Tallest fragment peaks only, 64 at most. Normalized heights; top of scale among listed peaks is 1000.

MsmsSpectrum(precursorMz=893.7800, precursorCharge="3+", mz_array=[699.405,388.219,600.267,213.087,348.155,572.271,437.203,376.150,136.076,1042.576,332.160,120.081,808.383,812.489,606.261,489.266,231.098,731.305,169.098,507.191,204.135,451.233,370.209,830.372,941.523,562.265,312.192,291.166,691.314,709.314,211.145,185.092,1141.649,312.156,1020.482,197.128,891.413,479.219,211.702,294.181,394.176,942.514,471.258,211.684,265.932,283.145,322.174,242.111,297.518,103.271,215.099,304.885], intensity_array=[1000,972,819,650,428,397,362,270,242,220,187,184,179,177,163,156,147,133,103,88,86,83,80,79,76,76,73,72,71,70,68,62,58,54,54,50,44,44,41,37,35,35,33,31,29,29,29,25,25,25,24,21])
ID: (pyro)-QLPDYMVPAYFTEVTEIPLTPSGK
Confidence: 99%
Elemental formula: C125H187N25O38S
Protein match: Surfactin synthase subunit 1 (srfAA, P27206)
Residues: 927-950
Precursor neutral mass: 2678.318 Da
Stretches of unproven order: Q1-P3, P8-E13, P18-L19, G23-K24
Annotation: 120.081 (F immonium) | 136.076 (Y immonium) | 169.098 (internal PA) | 185.092 (internal PS) | 197.128 (a_2) | 204.135 (y_2) | 211.145 (internal LP) | 213.087 (internal PD) | 231.098 (internal TE) | 242.111 (internal PSG) | 291.166 (y_3) | 294.181 (a_3) | 312.192 (internal PLT) | 322.174 (b_3) | 332.160 (internal PAY) | 370.209 (y_4-H2O) | 376.150 (internal PDY) | 388.219 (y_4) | 437.203 (b_4) | 471.258 (y_5-H2O) | 489.266 (y_5) | 507.191 (internal PDYM) | 572.271 (a_5) | 600.267 (b_5) | 606.261 (internal PDYMV) | 699.405 (y_7) | 709.314 (internal PAYFTE) | 731.305 (b_6) | 812.489 (y_8) | 830.372 (b_7) | 941.523 (y_9) | 1042.576 (y_10) | 1141.649 (y_11)

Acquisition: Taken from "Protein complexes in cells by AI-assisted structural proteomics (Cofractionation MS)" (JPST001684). Organism of origin: Bacillus subtilis subsp. subtilis str. 168. Experimental condition: strain: 168. The digesting enzyme was trypsin. MS instrument: Q Exactive.